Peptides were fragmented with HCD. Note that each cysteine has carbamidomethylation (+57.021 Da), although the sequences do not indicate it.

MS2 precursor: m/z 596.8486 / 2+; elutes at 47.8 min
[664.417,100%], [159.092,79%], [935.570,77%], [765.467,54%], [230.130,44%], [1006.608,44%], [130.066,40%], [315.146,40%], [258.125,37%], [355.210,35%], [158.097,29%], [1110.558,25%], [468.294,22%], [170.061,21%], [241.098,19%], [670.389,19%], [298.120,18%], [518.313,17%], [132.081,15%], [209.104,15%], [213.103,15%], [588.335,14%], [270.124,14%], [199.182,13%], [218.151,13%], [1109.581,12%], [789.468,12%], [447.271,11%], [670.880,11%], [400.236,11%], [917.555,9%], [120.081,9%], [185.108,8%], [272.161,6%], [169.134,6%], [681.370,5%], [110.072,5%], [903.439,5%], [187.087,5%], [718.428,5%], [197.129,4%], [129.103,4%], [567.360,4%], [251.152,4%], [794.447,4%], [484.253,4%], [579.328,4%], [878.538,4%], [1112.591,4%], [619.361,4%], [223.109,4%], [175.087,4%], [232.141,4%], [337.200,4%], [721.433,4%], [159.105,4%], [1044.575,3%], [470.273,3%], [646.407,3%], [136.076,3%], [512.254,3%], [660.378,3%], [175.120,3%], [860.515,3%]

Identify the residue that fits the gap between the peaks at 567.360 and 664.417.
They sit 97.057 apart, and that matches proline (P) (residue mass 97.053).

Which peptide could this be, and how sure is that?
WAGLTPVLHAK (high, 99%)

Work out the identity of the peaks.
  664.417 y6
  159.092 imm(W)
  935.570 y9
  765.467 y7
  230.130 a2
  1006.608 y10
  315.146 b3
  258.125 b2
  355.210 y3
  468.294 y4
  518.313 int(PVLHA)
  209.104 int(HA)
  588.335 p-NH3++
  218.151 y2
  447.271 int(PVLH)
  917.555 y9-H2O
  272.161 int(GLT)
  169.134 int(PV-CO)
  110.072 imm(H)
  197.129 int(PV)
  129.103 y1-H2O
  567.360 y5
  251.152 int(LH)
  337.200 y3-H2O